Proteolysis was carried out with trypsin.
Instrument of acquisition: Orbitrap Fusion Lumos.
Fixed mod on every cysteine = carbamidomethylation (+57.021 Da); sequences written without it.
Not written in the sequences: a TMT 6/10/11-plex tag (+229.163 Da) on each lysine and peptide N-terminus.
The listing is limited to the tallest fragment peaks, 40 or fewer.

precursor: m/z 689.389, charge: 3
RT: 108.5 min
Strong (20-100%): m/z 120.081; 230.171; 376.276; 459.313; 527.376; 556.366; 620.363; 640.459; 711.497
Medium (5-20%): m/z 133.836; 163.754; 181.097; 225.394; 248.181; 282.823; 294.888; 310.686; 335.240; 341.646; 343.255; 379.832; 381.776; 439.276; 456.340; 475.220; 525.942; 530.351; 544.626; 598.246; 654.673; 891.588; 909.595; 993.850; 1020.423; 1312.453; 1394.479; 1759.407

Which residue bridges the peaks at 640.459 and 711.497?
They sit 71.038 apart, and that matches alanine (A) (residue mass 71.037).

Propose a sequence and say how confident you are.
1) ILALAPTFEM[Oxidation]NPM[Oxidation]K (confident, 99%)

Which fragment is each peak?
mz,ion
120.081,immonium F
230.171,intact tag
310.686,y3^2
343.255,b1
376.276,y1
456.340,b2
459.313,y2-64
475.220,internal PTFE
527.376,b3
556.366,y3-64
620.363,y3
640.459,b4
711.497,b5
891.588,b7-18
909.595,b7

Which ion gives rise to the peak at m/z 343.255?
m/z 343.255, ion b1, the first residue (I), charge 1+.

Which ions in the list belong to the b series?
b1, b2, b3, b4, b5 and b7.